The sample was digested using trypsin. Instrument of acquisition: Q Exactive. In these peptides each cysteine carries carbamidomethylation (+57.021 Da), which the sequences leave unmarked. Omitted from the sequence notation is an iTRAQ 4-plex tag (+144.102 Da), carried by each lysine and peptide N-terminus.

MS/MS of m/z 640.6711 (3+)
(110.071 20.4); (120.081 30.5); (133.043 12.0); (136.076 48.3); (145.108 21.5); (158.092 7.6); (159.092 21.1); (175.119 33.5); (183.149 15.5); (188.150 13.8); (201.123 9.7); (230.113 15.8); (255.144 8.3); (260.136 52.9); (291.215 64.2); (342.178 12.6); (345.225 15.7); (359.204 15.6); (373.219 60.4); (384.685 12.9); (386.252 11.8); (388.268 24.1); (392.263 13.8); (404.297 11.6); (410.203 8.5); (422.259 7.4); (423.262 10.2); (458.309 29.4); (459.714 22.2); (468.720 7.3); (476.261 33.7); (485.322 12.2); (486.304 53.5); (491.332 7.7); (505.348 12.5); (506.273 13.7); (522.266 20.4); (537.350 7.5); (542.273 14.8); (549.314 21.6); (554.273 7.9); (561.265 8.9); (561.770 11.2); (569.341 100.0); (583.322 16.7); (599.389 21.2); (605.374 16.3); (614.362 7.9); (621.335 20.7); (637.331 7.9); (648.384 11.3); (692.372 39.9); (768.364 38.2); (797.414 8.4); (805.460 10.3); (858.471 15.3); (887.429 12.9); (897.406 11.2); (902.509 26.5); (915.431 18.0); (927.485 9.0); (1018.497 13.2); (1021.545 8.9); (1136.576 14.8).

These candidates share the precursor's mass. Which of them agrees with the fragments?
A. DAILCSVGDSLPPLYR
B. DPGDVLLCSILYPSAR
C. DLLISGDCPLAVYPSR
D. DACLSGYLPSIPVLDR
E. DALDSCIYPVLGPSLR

C: DLLISGDCPLAVYPSR. Match counts for b and y ions: 2 for A, 2 for B, 13 for C, 2 for D and 2 for E.

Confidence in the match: 99%
Fragment matches: imm C(cam) (133.043); imm Y (136.076); intact tag (145.108); y1-NH3 (158.092); y1 (175.119); b1 (260.136); y3-NH3 (342.178); a2 (345.225); y3 (359.204); b2 (373.219); a3 (458.309); b3 (486.304); y4 (522.266); b4 (599.389); y5 (621.335); y6 (692.372); y7 (805.460); b7 (858.471); y8 (902.509); b8 (1018.497)